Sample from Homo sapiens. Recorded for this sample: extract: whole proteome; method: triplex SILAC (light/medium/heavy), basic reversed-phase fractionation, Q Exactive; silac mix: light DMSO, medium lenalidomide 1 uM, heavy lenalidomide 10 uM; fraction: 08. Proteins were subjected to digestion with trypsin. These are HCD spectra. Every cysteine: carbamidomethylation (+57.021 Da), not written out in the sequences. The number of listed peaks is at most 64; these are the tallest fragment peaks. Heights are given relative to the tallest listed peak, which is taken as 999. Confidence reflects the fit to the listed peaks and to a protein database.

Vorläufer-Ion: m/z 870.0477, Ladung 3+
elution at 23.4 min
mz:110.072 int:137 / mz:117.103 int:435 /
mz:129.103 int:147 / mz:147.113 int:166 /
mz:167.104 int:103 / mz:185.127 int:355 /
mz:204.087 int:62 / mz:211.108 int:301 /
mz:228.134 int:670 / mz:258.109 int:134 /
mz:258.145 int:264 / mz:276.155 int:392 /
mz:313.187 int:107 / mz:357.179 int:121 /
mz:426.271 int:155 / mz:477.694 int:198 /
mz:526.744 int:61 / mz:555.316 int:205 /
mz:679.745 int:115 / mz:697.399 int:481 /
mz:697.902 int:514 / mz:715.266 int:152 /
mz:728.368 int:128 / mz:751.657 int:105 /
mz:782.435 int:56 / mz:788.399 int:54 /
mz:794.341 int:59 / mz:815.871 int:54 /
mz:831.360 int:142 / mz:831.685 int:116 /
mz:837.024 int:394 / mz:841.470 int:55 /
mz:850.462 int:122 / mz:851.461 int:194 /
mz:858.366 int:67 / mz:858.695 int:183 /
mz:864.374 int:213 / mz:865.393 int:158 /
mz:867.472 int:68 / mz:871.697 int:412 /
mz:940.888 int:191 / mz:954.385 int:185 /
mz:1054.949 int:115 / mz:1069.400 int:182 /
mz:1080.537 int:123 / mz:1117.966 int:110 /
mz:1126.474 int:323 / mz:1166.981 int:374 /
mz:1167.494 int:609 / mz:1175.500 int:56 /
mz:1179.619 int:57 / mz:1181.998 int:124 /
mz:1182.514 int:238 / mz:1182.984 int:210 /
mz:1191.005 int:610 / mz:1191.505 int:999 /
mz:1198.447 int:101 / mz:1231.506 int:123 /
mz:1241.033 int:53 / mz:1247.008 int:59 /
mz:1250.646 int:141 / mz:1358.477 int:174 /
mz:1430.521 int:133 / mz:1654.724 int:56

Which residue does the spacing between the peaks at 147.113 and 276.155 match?
The difference is 129.042, which corresponds to glutamate (E), residue mass 129.043.

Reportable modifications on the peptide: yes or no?
None.

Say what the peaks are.
y1	147.113
y2	276.155
y6	794.341
y7	954.385
y7^2+	477.694
y8	1069.400
y9	1198.447
y10	1358.477
y10^2+	679.745
y11^2+	715.266
y16^2+	940.888
y20^2+	1126.474
y21^2+	1191.005
y22^3+	837.024
b2	228.134
b3	357.179
b7	728.368
b11	1080.537
b12	1179.619
b13	1250.646
b16	1654.724
b21^2+	1166.981
b22^2+	1231.506
y1-H2O	129.103
y2-H2O	258.145
y20-NH3^2+	1117.966
y21-H2O^2+	1181.998
b2-NH3	211.108
precursor-NH3^3+	864.374
int QE	258.109
y21^2+ M+1	1191.505

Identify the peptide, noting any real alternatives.
VQEGSARPPSAVACEDCSCRDEK
Estimated probability: 99%